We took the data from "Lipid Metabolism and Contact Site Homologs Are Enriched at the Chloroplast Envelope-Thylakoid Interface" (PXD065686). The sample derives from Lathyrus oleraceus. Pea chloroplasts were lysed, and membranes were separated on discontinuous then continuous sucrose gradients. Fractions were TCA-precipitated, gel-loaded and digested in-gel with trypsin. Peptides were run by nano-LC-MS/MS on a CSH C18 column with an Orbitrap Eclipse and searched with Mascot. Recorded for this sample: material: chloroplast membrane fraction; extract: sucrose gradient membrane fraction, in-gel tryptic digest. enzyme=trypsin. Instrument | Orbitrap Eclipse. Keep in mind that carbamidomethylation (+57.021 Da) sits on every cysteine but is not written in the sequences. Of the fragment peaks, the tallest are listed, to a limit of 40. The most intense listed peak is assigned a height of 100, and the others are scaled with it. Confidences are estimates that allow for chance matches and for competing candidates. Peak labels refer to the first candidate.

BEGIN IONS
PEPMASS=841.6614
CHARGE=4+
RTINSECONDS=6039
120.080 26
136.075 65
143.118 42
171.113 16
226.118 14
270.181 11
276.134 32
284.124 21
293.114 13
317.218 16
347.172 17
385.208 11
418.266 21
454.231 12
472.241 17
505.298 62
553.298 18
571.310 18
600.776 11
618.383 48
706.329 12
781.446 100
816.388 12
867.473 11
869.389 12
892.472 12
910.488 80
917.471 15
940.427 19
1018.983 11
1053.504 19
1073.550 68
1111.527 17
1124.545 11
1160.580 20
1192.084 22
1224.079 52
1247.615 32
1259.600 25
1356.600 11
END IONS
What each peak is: y(3) = 317.218, y(4) = 418.266, y(5) = 505.298, y(6) = 618.383, y(7) = 781.446, y(8) = 910.488, y(9) = 1073.550, y(10) = 1160.580, y(11) = 1247.615, y(18)++ = 1018.983, y(20)++ = 1111.527, y(22)++ = 1224.079, y(22)+++ = 816.388, y(23)++ = 1259.600, b(2) = 171.113, b(3) = 270.181, b(4) = 385.208, b(5) = 472.241, b(6) = 571.310, b(9) = 917.471, y(8)-H2O = 892.472, y(22)-CH4SO++ = 1192.084, b(5)-H2O = 454.231, b(6)-H2O = 553.298, a(2) = 143.118, PQ internal = 226.118, FQ internal = 276.134, YE internal = 293.114, FQA internal = 347.172, immonium F = 120.080, immonium Y = 136.075
Candidates: {"GLVDSVFQAPQNAGTHYAIM(+15.99)SSYEYLSTGLK": "99%"}
Modifications: oxidation on M20; Chemical formula: C150H227N37O49S; Theoretical neutral mass: 3362.6129 Da; Explained intensity: 88%; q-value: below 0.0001; Species: Pisum sativum